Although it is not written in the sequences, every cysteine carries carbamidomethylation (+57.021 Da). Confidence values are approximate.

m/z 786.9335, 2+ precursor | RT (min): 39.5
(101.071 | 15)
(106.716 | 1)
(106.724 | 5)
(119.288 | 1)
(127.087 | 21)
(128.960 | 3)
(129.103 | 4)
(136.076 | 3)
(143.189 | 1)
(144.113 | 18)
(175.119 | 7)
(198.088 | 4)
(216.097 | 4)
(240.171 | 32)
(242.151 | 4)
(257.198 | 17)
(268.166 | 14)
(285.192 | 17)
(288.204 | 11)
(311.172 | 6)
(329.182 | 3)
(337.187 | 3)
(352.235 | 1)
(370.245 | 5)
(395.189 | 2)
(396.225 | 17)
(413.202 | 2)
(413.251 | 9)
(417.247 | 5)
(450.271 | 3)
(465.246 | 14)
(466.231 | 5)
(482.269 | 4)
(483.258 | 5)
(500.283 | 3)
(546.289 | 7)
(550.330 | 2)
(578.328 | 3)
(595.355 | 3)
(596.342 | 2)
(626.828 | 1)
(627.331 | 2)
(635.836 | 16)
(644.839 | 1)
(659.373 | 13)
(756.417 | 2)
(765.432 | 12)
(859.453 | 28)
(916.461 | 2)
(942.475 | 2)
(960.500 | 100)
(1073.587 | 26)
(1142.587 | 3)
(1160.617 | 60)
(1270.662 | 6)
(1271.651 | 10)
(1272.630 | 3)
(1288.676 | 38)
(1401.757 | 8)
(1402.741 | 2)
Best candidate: K[+43.0058]LQSITAELEEIR
Reliability: 90%
Molecular formula: C67H117N19O24 | Monoisotopic mass: 1571.8519 Da | Precursor error: +0.4 ppm | Cleavages seen: 11 of 12 | Order not shown by the fragments: A7-E8
Identified fragments: 175.119 is y1, 288.204 is y2, 417.247 is y3, 546.289 is y4, 659.373 is y5, 859.453 is y7, 960.500 is y8, 1073.587 is y9, 1160.617 is y10, 1288.676 is y11, 644.839 is y11^2, 1401.757 is y12, 285.192 is b2, 413.251 is b3, 500.283 is b4, 1270.662 is y11-18, 1271.651 is y11-17, 635.836 is y11-18^2, 268.166 is b2-17, 396.225 is b3-17, 482.269 is b4-18, 483.258 is b4-17, 595.355 is b5-18, 596.342 is b5-17, 144.113 is a1, 257.198 is a2, 198.088 is internal-QS-18, 216.097 is internal-QS, 242.151 is internal-LQ, 311.172 is internal-LQS-18, 329.182 is internal-LQS, 101.071 is immonium Q

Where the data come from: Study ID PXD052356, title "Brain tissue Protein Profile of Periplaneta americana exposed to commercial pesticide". Origin (species): Periplaneta americana. Experimental condition: material: brain tissue; treatment: commercial pesticide (Laxman Rekha). The proteins underwent trypsin digestion. Instrument = Q Exactive; fragmentation = HCD.